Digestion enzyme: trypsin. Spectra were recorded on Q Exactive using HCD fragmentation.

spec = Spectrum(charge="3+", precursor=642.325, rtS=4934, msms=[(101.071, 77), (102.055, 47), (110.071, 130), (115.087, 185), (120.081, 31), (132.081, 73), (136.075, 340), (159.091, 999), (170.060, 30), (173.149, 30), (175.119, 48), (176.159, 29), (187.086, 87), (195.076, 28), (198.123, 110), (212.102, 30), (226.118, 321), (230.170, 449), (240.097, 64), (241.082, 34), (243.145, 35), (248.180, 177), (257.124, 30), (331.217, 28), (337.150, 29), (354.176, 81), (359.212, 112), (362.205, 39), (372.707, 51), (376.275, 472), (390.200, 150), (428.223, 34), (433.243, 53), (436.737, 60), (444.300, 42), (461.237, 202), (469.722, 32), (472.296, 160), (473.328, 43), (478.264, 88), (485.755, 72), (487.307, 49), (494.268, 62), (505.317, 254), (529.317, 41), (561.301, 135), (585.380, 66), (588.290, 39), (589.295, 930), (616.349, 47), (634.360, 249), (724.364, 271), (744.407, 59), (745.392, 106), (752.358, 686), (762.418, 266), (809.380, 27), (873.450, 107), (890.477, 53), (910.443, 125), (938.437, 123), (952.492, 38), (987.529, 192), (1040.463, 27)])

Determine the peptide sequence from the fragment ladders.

Precursor (3+) at m/z 642.325: neutral mass 1923.953 Da.

Take water plus a proton (19.018) as the start and read the y series from the C-terminus:
y1 376.275: +357.257 = K(+229.16)
y2 505.317: +129.042 = E
y3 634.360: +129.043 = E
y4 762.418: +128.058 = Q
y5 890.477: +128.059 = Q
y6 987.529: +97.052 = P
Remainder from the last y ion to MH+: 937.43 = residues left unassigned

The b series is read from the N-terminus and starts from a proton (1.007):
b1 390.200: +389.193 = C(+57.02) with the terminal +229.16
b2 461.237: +71.037 = A
b3 589.295: +128.058 = Q
b4 752.358: +163.063 = Y
b5 938.437: +186.079 = W

[TMT6plex]-C[Carbamidomethyl]AQYWPQQEEK[TMT6plex] is the matched peptide, and its calculated mass is 1923.955 Da.

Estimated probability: 99%
Labelled peaks: 101.071 Imm-Q | 102.055 Imm-E | 136.075 Imm-Y | 159.091 Imm-W | 198.123 PQ-CO internal | 226.118 PQ internal | 230.170 intact tag | 257.124 QQ internal | 354.176 PQQ internal | 362.205 a1 | 372.707 y4-H2O 2+ | 376.275 y1 | 390.200 b1 | 433.243 a2 | 436.737 y5-H2O 2+ | 461.237 b2 | 485.755 y6-NH3 2+ | 487.307 y2-H2O | 494.268 y6 2+ | 505.317 y2 | 561.301 a3 | 589.295 b3 | 616.349 y3-H2O | 634.360 y3 | 724.364 a4 | 744.407 y4-H2O | 745.392 y4-NH3 | 752.358 b4 | 762.418 y4 | 873.450 y5-NH3 | 890.477 y5 | 910.443 a5 | 938.437 b5 | 987.529 y6